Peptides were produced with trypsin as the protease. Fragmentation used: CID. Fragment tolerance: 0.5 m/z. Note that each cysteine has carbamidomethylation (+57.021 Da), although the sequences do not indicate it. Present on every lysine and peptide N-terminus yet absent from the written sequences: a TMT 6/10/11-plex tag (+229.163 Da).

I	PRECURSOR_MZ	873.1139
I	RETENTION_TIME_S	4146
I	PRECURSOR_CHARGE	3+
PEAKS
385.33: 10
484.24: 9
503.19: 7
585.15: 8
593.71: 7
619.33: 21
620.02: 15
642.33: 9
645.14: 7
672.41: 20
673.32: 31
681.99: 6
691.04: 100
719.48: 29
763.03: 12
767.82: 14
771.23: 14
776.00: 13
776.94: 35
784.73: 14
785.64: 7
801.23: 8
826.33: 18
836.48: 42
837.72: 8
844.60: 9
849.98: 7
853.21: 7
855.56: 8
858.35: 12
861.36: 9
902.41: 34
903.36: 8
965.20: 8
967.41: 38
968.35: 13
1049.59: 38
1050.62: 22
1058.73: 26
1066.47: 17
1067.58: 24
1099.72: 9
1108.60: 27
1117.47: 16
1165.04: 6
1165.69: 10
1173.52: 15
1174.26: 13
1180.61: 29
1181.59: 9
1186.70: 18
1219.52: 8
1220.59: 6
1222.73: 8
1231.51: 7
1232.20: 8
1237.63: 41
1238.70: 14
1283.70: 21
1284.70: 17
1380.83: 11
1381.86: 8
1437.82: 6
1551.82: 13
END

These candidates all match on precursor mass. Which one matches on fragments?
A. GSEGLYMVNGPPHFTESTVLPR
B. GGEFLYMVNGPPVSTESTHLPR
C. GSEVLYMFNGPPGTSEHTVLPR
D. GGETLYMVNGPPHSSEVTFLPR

Candidate A.

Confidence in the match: 99%
Fragment matches:
- 385.33: y(3)
- 484.24: y(4) or b(7)++
- 503.19: b(3)
- 593.71: y(10)++
- 619.33: b(10)++
- 642.33: y(11)++
- 672.41: y(6)
- 673.32: b(5)
- 681.99: y(12)-H2O++
- 691.04: y(12)++
- 719.48: y(13)++
- 776.00: b(13)-H2O++
- 826.33: y(15)++
- 836.48: b(6)
- 858.35: b(14)++
- 902.41: y(8)
- 903.36: y(8) iso1
- 967.41: b(7)
- 968.35: b(7) iso1
- 1049.59: y(9)
- 1050.62: y(9) iso1
- 1066.47: b(8)
- 1067.58: b(18)++
- 1117.47: b(19)++
- 1173.52: b(20)++
- 1180.61: b(9)
- 1181.59: b(9) iso1
- 1186.70: y(10)
- 1219.52: b(10)-H2O
- 1237.63: b(10)
- 1238.70: b(10) iso1
- 1283.70: y(11)
- 1284.70: y(11) iso1
- 1380.83: y(12)
- 1381.86: y(12) iso1
- 1437.82: y(13)
- 1551.82: y(14)